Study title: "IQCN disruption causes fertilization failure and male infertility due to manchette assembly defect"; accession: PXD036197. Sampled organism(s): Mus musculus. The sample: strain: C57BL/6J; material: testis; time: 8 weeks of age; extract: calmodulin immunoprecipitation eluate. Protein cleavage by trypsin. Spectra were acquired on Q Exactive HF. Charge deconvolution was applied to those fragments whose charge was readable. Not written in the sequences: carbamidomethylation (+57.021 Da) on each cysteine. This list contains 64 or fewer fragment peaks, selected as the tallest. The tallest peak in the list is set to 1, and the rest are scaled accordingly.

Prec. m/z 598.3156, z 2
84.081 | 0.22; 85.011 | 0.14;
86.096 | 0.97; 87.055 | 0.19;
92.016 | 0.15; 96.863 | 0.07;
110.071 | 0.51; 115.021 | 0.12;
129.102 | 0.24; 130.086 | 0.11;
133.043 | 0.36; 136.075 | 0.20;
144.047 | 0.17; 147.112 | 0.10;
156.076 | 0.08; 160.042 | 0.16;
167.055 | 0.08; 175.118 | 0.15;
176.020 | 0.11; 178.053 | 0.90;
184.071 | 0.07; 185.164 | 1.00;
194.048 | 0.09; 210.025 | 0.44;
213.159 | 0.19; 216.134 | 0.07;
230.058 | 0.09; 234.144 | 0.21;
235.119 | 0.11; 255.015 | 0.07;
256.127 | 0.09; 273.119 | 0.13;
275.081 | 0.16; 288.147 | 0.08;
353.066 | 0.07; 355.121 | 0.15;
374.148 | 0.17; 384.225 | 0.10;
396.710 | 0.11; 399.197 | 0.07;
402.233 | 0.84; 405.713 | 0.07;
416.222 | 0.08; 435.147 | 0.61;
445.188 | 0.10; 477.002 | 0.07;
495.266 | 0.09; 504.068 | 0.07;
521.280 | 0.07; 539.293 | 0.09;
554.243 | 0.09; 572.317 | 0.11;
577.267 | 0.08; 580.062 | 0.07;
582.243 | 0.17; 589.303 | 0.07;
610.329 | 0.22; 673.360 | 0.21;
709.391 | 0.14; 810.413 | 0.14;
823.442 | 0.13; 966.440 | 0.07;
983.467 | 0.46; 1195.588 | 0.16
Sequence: VICNVAHPASK
ID confidence: 99%
Modified residues: only the fixed ones; Calculated mass: 1194.6179 Da; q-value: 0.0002; Termini: one end was not made by the enzyme; Residues whose order the peaks leave open: V1-I2, P8-A9
Peak annotations:
84.081  Imm-K-NH3
86.096  Imm-L/I
87.055  Imm-N
110.071  Imm-H
129.102  y1-H2O
130.086  y1-NH3
133.043  Imm-C(cam)
147.112  y1
185.164  a2
213.159  b2
216.134  y2-H2O
234.144  y2
235.119  internal-HP
256.127  internal-PAS
275.081  internal-CN
374.148  internal-CNV
384.225  y4-H2O
402.233  y4
445.188  internal-CNVA
521.280  y5-H2O
539.293  y5
589.303  prec-H2O^2+
610.329  y6
709.391  y7
823.442  y8
966.440  y9-NH3
983.467  y9